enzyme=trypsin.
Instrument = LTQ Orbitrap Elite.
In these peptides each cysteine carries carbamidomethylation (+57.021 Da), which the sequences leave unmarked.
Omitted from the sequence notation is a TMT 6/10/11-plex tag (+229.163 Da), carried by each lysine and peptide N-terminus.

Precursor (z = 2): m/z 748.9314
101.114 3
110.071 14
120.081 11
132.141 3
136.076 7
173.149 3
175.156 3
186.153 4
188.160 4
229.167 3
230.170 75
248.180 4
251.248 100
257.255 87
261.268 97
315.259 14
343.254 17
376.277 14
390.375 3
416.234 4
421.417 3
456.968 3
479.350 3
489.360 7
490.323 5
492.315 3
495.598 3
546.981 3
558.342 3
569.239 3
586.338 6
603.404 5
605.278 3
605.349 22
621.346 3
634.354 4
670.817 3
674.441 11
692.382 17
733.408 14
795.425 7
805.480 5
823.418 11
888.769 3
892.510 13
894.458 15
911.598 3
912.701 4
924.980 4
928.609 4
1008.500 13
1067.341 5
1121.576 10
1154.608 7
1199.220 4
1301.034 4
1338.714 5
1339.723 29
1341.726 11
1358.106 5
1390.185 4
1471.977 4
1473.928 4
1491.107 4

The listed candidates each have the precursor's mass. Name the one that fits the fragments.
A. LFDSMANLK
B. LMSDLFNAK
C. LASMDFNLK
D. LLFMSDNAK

Final answer: A, LFDSMANLK. Per candidate, the matched b and y ions number 15 for A, 4 for B, 8 for C and 6 for D.

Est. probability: 0.99
Peak assignments: y1 = 376.28 | y2 = 489.36 | y3 = 603.40 | y4 = 674.44 | y5 = 805.48 | y6 = 892.51 | y8 = 1154.61 | b1 = 343.25 | b2 = 490.32 | b3 = 605.35 | b4 = 692.38 | b5 = 823.42 | b6 = 894.46 | b7 = 1008.50 | b8 = 1121.58 | a1 = 315.26 | a5 = 795.43 | immonium F = 120.08 | intact tag = 230.17